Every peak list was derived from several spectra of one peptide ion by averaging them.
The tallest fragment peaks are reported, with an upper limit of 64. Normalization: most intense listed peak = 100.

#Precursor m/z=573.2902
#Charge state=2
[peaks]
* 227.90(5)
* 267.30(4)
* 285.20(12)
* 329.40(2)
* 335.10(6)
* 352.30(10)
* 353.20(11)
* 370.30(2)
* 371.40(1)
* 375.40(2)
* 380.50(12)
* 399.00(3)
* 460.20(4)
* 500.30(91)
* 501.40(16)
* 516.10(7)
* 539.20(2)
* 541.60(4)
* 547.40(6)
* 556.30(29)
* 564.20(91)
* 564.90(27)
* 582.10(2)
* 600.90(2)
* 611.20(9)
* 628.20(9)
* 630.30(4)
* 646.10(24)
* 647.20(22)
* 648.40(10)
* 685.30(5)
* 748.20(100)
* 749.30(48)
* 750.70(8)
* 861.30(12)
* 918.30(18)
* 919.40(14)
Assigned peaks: 500.30 y4, 748.20 y6, 861.30 y7, 918.30 y8, 227.90 b2, 285.20 b3, 646.10 b6, 630.30 y5-NH3, 628.20 b6-H2O, 370.30 a4, 564.20 prec-H2O²⁺, 501.40 y4+i, 749.30 y6+i
Candidate sequences: {"LNGITM(ox)PNNR": "99%"}
Explained intensity: 68%
Order taken from the database: L1-N2, T5-M6, P7-R10

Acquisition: Derived from Escherichia coli. Fragment ions were generated by CID. Fragments were measured at unit resolution, so match them within 0.5 m/z.